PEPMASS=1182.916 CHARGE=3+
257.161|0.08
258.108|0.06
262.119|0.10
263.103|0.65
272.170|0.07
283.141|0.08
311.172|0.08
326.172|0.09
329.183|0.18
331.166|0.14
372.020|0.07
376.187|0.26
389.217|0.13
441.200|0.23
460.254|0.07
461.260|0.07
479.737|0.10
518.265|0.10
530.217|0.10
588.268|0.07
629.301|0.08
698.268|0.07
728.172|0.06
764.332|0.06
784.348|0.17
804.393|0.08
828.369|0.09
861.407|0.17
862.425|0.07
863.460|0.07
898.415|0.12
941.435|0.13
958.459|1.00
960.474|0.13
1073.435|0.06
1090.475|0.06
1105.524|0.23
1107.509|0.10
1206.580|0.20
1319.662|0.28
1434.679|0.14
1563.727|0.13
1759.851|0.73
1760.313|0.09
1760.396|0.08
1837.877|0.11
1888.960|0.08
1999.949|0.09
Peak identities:
- internal QK, 257.161
- internal QE, 258.108
- b2, 263.103
- internal ISQ-H2O, 311.172
- internal PVE, 326.172
- internal ISQ, 329.183
- b3, 376.187
- y3, 389.217
- internal PVED, 441.200
- y9²⁺, 479.737
- y4, 518.265
- y5-NH3, 629.301
- y7, 804.393
- y8, 861.407
- y9-NH3, 941.435
- y9, 958.459
- b10-NH3, 1073.435
- b10, 1090.475
- y10, 1105.524
- y11, 1206.580
- y12, 1319.662
- y13, 1434.679
- y14, 1563.727
- y16, 1759.851
Plausible peptides:
  N(deam)FLAGEEDNVISQIQKPVEDLTFPGSAQEVDR: very likely
Mods: deamidation on N1 | Formula: C154H240N40O56 | Theoretical neutral mass: 3545.7162 Da | Matched intensity: 71% | Cleavages seen: 14 of 31

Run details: Digestion protease: trypsin. The data were collected using HCD fragmentation.